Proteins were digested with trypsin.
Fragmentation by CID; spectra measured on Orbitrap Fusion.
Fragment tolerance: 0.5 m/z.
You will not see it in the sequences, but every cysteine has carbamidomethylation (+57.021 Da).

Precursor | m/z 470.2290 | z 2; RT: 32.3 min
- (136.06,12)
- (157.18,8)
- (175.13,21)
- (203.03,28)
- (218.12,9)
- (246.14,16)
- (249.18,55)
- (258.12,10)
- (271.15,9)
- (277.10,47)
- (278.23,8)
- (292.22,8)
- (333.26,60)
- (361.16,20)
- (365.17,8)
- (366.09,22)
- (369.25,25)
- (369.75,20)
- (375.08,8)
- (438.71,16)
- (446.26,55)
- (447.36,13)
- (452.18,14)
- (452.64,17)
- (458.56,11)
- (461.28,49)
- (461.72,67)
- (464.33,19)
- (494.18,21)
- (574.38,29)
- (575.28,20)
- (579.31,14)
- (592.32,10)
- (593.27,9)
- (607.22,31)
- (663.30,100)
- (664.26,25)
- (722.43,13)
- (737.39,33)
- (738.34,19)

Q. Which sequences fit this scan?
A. {"SDYQLSAR": "near certain, 99%"}

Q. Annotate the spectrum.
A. 136.06 (imm. Y) | 157.18 (y1-18) | 175.13 (y1) | 203.03 (b2) | 246.14 (y2) | 333.26 (y3) | 366.09 (b3) | 369.25 (y6^2+) | 446.26 (y4) | 447.36 (y4 isotope) | 461.28 (precursor-18^2+) | 494.18 (b4) | 574.38 (y5) | 579.31 (a5) | 607.22 (b5) | 737.39 (y6) | 738.34 (y6 isotope)

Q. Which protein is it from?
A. Nudix hydrolase domain-containing protein (AB1Y20_021851, A0AB34JKK6), residues 229 to 236.

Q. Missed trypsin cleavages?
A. Missed sites: 0.

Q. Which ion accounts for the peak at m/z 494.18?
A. m/z 494.18 is identified as b4, representing the first 4 residues (SDYQ), charge 1+.